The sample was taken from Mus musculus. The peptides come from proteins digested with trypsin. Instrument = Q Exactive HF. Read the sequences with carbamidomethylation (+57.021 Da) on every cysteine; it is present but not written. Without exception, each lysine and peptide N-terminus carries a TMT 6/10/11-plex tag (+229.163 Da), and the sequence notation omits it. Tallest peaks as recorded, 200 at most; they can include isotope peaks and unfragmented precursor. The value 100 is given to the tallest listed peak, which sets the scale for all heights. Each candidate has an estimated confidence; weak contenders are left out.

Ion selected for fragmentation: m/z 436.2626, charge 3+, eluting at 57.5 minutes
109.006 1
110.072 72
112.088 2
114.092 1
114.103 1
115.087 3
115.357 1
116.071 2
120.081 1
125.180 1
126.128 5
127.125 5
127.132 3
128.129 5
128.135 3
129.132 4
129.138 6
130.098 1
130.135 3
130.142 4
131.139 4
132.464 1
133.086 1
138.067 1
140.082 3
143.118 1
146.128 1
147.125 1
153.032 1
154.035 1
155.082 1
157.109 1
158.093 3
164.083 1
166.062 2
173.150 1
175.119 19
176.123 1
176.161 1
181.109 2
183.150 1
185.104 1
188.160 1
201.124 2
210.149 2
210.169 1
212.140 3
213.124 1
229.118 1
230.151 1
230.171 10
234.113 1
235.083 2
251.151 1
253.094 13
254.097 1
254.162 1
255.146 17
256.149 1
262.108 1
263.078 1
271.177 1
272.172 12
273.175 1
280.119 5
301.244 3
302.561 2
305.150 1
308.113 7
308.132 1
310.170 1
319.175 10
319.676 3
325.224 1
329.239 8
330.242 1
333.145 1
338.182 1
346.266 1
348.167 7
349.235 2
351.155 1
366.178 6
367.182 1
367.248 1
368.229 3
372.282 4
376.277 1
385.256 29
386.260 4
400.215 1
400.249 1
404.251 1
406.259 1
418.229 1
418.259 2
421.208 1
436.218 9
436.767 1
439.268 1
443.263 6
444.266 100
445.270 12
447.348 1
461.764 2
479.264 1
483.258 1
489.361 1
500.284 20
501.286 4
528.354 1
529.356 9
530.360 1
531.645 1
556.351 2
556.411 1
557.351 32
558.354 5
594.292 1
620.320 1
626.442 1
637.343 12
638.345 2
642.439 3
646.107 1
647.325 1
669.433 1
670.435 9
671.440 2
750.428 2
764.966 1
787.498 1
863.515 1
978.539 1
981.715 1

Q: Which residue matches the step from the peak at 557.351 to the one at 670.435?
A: Between the peaks lies a gap of 113.084, matching leucine or isoleucine (L/I), for which the residue mass is 113.084.

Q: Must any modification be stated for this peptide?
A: No, none.

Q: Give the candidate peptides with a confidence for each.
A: VDLIHDLPR
Assignment confidence: 0.99

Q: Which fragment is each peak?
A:
110.072: immonium H
112.088: immonium R-NH3
126.128: reporter ion
127.125: reporter ion
127.132: reporter ion
128.129: reporter ion
128.135: reporter ion
129.132: reporter ion
129.138: reporter ion
130.135: reporter ion
130.142: reporter ion
131.139: reporter ion
157.109: y1-H2O
158.093: y1-NH3
175.119: y1
176.123: y1 M+1
201.124: internal DL-CO
229.118: internal DL
230.171: tag ion
251.151: internal IH
253.094: internal HD
254.097: internal HD M+1
254.162: y2-H2O
255.146: y2-NH3
256.149: y2-NH3 M+1
272.172: y2
273.175: y2 M+1
301.244: a1
310.170: y5-H2O++
319.175: y5++
319.676: y5++ M+1
329.239: b1
330.242: b1 M+1
366.178: internal IHD
367.182: internal IHD M+1
367.248: y3-H2O
368.229: y3-NH3
385.256: y3
386.260: y3 M+1
404.251: b5++
444.266: b2
445.270: b2 M+1
461.764: b6++
479.264: internal DLIH
483.258: y4-NH3
500.284: y4
501.286: y4 M+1
529.356: a3
530.360: a3 M+1
557.351: b3
558.354: b3 M+1
620.320: y5-NH3
637.343: y5
638.345: y5 M+1
642.439: a4
670.435: b4
671.440: b4 M+1
750.428: y6
863.515: y7
978.539: y8

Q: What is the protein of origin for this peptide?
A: Titin (Ttn, A2ASS6), residues 19744 to 19752.

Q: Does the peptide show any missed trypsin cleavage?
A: None present.

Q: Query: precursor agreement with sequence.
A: Taking 436.2609 as the calculated m/z, the error equals +4.0 ppm.